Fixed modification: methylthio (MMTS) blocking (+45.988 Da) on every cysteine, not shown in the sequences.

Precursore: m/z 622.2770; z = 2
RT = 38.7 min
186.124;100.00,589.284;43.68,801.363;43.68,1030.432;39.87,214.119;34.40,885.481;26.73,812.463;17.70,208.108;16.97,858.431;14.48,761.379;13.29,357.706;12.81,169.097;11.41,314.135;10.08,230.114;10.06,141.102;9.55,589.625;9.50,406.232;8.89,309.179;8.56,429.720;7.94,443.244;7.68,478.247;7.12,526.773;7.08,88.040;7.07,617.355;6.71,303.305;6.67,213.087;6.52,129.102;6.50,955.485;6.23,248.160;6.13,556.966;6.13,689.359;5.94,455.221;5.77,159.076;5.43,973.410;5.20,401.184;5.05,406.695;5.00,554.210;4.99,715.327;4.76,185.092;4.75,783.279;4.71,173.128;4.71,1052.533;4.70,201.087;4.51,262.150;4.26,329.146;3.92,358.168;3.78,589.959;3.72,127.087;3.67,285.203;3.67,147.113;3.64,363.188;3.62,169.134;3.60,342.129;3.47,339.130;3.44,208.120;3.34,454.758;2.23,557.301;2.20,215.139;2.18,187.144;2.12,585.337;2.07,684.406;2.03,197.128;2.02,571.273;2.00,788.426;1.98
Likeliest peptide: NVGGDPDPEDTK, high
Modifications: none
Theoretical neutral mass: 1242.5364 Da
Share of listed intensity explained: 51%
Bond coverage: 7 of 11
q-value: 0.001
Protein match: Protein TASOR (Tasor, Q69ZR9)
Protein positions: 689-700
Protein's organism: Mus musculus
Neutral mass: 1242.539 Da
Residues whose order the peaks leave open: N1-V2, G4-D5, P6-D7, P8-E9
Explained peaks: a2+ 186.124, y5+ 589.284, y7+ 801.363, y10+ 1030.432, b2+ 214.119, Imm-D 88.040, int(DP) 213.087, y1-H2O+ 129.102, y2+ 248.160, y9+ 973.410, y7++ 401.184, int(PDPED) 554.210, int(DP-CO) 185.092, int(VGGD) 329.146, y1+ 147.113, y3+ 363.188, int(DPE) 342.129, y5-H2O+ 571.273

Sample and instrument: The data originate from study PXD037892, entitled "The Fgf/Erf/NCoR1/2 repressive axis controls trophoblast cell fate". Taxonomy: Mus musculus. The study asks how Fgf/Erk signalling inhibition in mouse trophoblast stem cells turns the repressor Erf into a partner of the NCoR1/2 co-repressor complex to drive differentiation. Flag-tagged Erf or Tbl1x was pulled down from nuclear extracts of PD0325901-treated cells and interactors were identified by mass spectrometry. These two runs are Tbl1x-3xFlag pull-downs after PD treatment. The proteins were cleaved with trypsin. Fragmented using HCD.